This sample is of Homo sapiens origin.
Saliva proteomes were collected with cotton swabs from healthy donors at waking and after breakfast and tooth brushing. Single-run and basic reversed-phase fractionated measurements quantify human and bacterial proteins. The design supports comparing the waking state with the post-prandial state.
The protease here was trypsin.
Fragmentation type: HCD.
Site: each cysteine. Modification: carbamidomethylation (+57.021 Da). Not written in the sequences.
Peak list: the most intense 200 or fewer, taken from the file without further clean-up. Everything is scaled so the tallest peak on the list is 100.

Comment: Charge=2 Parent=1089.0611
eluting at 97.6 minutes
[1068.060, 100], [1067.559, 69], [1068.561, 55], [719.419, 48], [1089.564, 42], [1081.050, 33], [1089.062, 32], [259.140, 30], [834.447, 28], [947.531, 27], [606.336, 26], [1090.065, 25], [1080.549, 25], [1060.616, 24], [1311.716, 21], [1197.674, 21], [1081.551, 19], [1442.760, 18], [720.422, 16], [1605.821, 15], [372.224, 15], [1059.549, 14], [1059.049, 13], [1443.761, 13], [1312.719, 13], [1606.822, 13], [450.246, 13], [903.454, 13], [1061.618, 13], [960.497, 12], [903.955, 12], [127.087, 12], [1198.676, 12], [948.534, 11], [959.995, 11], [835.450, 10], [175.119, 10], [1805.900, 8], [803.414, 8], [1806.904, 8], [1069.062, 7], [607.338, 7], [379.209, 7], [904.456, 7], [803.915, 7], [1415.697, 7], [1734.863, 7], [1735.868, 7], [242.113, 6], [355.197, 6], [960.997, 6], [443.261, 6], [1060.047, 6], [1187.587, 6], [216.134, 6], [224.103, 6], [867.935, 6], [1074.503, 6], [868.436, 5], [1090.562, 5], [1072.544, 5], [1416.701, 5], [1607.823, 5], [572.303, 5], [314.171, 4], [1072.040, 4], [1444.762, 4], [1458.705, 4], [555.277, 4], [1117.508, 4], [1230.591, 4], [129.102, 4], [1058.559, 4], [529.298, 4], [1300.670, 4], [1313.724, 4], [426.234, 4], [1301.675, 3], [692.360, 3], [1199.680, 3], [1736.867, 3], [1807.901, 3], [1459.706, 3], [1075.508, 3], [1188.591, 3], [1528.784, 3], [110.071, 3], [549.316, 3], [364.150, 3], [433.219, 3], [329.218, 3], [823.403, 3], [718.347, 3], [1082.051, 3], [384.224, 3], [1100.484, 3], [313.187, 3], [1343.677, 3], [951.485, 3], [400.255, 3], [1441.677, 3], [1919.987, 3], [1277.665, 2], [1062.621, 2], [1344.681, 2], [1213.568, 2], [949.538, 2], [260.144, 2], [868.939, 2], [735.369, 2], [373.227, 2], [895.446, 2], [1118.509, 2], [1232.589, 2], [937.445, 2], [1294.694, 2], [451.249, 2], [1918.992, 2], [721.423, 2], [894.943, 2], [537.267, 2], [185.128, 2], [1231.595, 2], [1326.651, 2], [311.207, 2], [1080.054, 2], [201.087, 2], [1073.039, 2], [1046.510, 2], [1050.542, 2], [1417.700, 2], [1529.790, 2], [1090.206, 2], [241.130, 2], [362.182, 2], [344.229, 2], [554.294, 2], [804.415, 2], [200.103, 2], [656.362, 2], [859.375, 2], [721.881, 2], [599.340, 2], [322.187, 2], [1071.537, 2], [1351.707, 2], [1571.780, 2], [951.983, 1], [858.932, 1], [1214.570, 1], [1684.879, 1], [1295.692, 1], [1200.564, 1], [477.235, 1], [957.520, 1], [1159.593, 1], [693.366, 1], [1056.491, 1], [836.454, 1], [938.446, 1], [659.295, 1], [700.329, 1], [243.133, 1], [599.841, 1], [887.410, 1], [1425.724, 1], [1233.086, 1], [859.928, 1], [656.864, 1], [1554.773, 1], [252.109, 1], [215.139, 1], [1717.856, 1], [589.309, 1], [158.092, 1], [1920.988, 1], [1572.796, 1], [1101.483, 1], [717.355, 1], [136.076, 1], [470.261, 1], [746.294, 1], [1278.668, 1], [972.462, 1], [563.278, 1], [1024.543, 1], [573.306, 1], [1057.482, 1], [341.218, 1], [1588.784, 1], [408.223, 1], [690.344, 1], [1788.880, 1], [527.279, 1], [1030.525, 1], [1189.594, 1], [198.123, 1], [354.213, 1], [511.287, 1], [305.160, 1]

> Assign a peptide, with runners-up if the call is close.
[Carbamyl]-SKIAEYMNHLIDIGVAGFR
Estimated confidence: 0.95
Not ruled out: none

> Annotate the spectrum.
- y1+, 175.12
- y2+, 322.19
- y3+, 379.21
- y4+, 450.25
- y5+, 549.32
- y6+, 606.34
- y7+, 719.42
- y8+, 834.45
- y9+, 947.53
- y10+, 1060.62
- y11+, 1197.67
- y11++, 599.34
- y12+, 1311.72
- y12++, 656.36
- y13+, 1442.76
- y13++, 721.88
- y14+, 1605.82
- y14++, 803.41
- y15+, 1734.86
- y15++, 867.94
- y16+, 1805.90
- y16++, 903.45
- y17+, 1918.99
- y17++, 960.00
- b2+, 259.14
- b3+, 372.22
- b4+, 443.26
- b5+, 572.30
- b6+, 735.37
- b9+, 1117.51
- b10+, 1230.59
- b11+, 1343.68
- b12+, 1458.71
- b13+, 1571.78
- y1-NH3+, 158.09
- y2-NH3+, 305.16
- y3-NH3+, 362.18
- y4-NH3+, 433.22
- y6-NH3+, 589.31
- y12-NH3+, 1294.69
- y13-NH3+, 1425.72
- y14-NH3+, 1588.78
- y15-H2O++, 858.93
- y16-NH3+, 1788.88
- y16-NH3++, 894.94
- y17-NH3++, 951.49
- b2-H2O+, 241.13
- b2-NH3+, 242.11
- b3-H2O+, 354.21
- b3-NH3+, 355.20
- b4-NH3+, 426.23
- b5-H2O+, 554.29
- b5-NH3+, 555.28
- b6-H2O+, 717.36
- b6-NH3+, 718.35
- b9-NH3+, 1100.48
- b10-NH3+, 1213.57
- b11-NH3+, 1326.65
- b12-NH3+, 1441.68
- b13-NH3+, 1554.77
- a3+, 344.23
- parent-H2O++, 1080.05
- parent-NH3++, 1080.55
- parent++, 1089.06
- internal IA, 185.13
- internal AE, 201.09
- internal NH, 252.11
- internal IAE, 314.17
- internal IGVA, 341.22
- internal AEY, 364.15
- internal IAEY, 477.24
- imm(H), 110.07
- imm(Y), 136.08
- b2+ M+1, 260.14
- b3+ M+1, 373.23
- y4+ M+1, 451.25
- b5+ M+1, 573.31
- y11++ M+1, 599.84
- y6+ M+1, 607.34
- y12++ M+1, 656.86
- y7+ M+1, 720.42
- y7+ M+2, 721.42
- y14++ M+1, 803.92
- y14++ M+2, 804.42
- y8+ M+1, 835.45
- y8+ M+2, 836.45
- y15++ M+1, 868.44
- y15++ M+2, 868.94
- y16-NH3++ M+1, 895.45
- y16++ M+1, 903.96
- y16++ M+2, 904.46
- y9+ M+1, 948.53
- y9+ M+2, 949.54
- y17-NH3++ M+1, 951.98
- y17++ M+1, 960.50
- y17++ M+2, 961.00
- y10+ M+1, 1061.62
- y10+ M+2, 1062.62
- parent-NH3++ M+1, 1081.05
- parent-NH3++ M+2, 1081.55
- parent-NH3++ M+3, 1082.05
- parent++ M+1, 1089.56
- parent++ M+2, 1090.07
- parent++ M+3, 1090.56
- b9-NH3+ M+1, 1101.48
- b9+ M+1, 1118.51
- y11+ M+1, 1198.68
- y11+ M+2, 1199.68
- b10-NH3+ M+1, 1214.57
- b10+ M+1, 1231.60
- b10+ M+2, 1232.59
- y12-NH3+ M+1, 1295.69
- y12+ M+1, 1312.72
- y12+ M+2, 1313.72
- b11+ M+1, 1344.68
- y13+ M+1, 1443.76
- y13+ M+2, 1444.76
- b12+ M+1, 1459.71
- b13+ M+1, 1572.80
- y14+ M+1, 1606.82
- y14+ M+2, 1607.82
- y15+ M+1, 1735.87
- y15+ M+2, 1736.87
- y16+ M+1, 1806.90
- y16+ M+2, 1807.90
- y17+ M+1, 1919.99
- y17+ M+2, 1920.99

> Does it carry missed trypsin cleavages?
1 (after K2).

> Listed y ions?
y1, y2, y3, y4, y5, y6, y7, y8, y9, y10, y11, y12, y13, y14, y15, y16 and y17.